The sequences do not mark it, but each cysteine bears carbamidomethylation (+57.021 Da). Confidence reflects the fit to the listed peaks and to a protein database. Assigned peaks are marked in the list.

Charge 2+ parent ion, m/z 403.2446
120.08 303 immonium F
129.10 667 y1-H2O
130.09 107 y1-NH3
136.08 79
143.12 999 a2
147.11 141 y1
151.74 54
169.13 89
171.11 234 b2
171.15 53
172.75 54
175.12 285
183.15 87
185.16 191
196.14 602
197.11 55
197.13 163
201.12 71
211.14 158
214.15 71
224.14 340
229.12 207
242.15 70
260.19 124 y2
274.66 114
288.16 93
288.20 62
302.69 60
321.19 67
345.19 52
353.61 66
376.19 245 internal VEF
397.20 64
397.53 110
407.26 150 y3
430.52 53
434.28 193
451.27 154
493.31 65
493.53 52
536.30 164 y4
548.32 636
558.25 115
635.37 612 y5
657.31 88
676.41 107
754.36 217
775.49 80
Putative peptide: AVVEFLK
ID confidence: 0.98
PTMs: none; Elemental formula: C39H64N8O10; Calculated monoisotopic mass: 804.4745 Da; Mass error: +0.1 ppm; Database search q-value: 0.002; Protein: Vacuolar protein sorting-associated protein 39 homolog (vps-39, Q1ZXS5); Species: Caenorhabditis elegans; Order not shown by the fragments: A1-V2

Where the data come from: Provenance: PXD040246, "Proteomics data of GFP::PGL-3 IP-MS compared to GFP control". Organism of origin: Caenorhabditis elegans. Sample details: material: embryos; treatment: heat stress (26 °C); extract: GFP-Trap immunoprecipitation. Proteins were digested with trypsin. Spectra from Orbitrap Exploris 480, fragmentation method HCD.